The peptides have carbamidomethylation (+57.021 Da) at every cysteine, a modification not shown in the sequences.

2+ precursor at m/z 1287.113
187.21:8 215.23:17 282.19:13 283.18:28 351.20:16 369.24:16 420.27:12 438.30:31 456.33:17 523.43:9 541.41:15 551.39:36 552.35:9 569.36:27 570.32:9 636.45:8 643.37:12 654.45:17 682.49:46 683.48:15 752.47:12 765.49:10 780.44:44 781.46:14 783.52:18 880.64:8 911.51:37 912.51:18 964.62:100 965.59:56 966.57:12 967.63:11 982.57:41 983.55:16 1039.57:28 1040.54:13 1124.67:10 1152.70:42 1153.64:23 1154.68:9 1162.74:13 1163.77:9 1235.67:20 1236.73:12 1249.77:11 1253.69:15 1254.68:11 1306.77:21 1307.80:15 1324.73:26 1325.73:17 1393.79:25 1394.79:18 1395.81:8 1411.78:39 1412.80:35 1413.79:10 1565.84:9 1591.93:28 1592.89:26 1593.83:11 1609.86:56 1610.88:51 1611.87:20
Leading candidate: SN(-nh3)SSGNLHMAGLTASPTPPSSSIITY, 20% / SNSSGN(-nh3)LHMAGLTASPTPPSSSIITY, 20%
Interpreted peaks, taking the likeliest candidate: {"y(2)": 283.18, "b(7)": 643.37, "y(6)": 683.48, "a(8) or y(7)-H2O": 752.47, "b(8)": 780.44, "b(8) isotope": 781.46, "b(9)": 911.51, "b(9) isotope": 912.51, "y(9)": 964.62, "y(9) isotope": 965.59, "b(10)": 982.57, "b(10) isotope": 983.55, "b(11)": 1039.57, "b(11) isotope": 1040.54, "a(12)": 1124.67, "b(12)": 1152.70, "b(12) isotope": 1153.64, "y(11)": 1162.74, "y(11) isotope": 1163.77, "b(13)-H2O": 1235.67, "b(13)-H2O isotope": 1236.73, "y(12)": 1249.77, "b(13)": 1253.69, "b(13) isotope": 1254.68, "b(14)-H2O": 1306.77, "b(14)-H2O isotope": 1307.80, "b(14)": 1324.73, "b(14) isotope": 1325.73, "b(15)-H2O": 1393.79, "b(15)-H2O isotope": 1394.79, "b(15)": 1411.78, "b(15) isotope": 1412.80, "y(16)": 1591.93, "y(16) isotope": 1592.89, "b(17)": 1609.86, "b(17) isotope": 1610.88}

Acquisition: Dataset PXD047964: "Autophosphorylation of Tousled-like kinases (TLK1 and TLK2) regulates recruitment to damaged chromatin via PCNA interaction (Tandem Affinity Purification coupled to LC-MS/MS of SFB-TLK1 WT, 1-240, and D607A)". The sample originates from Homo sapiens. Recorded for this sample: strain: HEK293T; material: cells; treatment: tandem affinity purification with SFB-TLK1 bait; extract: streptavidin and S-protein affinity purified complexes. The digestion used trypsin. Data were collected on Orbitrap Fusion Lumos. Fragments were measured at unit resolution, so match them within 0.5 m/z.